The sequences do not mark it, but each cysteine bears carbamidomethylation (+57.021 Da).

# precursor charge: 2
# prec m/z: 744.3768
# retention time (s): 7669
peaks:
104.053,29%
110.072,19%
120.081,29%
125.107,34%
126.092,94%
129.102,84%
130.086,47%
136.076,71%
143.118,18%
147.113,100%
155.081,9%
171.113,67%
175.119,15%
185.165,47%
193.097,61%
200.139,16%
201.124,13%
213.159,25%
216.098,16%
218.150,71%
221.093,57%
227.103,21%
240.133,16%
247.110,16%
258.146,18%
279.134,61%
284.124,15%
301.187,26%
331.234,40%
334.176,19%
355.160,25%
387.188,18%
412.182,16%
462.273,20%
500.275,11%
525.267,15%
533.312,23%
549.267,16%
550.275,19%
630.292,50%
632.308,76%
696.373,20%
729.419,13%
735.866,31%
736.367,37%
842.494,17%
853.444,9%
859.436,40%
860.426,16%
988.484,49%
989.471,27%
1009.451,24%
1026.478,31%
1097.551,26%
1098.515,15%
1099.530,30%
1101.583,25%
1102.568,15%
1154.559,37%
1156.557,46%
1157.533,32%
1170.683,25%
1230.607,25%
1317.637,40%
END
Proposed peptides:
- [Acetyl]-KSEIEYYAMLAK [99%]
Modified residues: acetylation on the N-terminus
Molecular formula: C68H106N14O21S
Precursor error: +0.9 ppm
Explained intensity: 49%
Bond coverage: 11 of 11
Observed mass: 1486.739 Da
Peaks accounted for: 147.113 (y1); 218.150 (y2); 331.234 (y3); 462.273 (y4); 533.312 (y5); 696.373 (y6); 859.436 (y7); 988.484 (y8); 1101.583 (y9); 1230.607 (y10); 1317.637 (y11); 171.113 (b1); 258.146 (b2); 387.188 (b3); 500.275 (b4); 1026.478 (b8); 1157.533 (b9); 129.102 (y1-18); 130.086 (y1-17); 200.139 (y2-18); 201.124 (y2-17); 240.133 (b2-18); 1009.451 (b8-17); 143.118 (a1); 735.866 (parent-17^2); 104.053 (immonium M); 136.076 (immonium Y); 736.367 (parent-17^2 13C)

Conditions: The specimen is from Homo sapiens. Recorded for this sample: strain: OVISE; material: cultured cells; genotype: ARID1A mutant with tet-inducible wild-type ARID1A; treatment: doxycycline (ARID1A induction); dose: 1 µg/ml; time: 96 h; medium: RPMI 1640 with 10% fetal calf serum. Digestion: trypsin. Peptide fragmentation: HCD.